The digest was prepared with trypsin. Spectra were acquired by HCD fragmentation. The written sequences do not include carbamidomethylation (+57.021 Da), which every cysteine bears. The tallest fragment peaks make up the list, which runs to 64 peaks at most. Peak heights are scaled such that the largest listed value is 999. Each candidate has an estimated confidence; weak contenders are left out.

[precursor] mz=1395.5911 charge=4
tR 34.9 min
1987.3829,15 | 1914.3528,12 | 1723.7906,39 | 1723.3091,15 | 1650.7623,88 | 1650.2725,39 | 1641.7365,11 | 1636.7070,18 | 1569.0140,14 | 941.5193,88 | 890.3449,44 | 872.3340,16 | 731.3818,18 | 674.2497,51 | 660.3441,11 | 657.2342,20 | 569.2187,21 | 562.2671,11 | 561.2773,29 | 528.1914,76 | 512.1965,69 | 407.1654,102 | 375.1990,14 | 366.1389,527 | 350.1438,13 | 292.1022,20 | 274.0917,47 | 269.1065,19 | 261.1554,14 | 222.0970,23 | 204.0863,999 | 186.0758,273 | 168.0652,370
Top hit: unidentified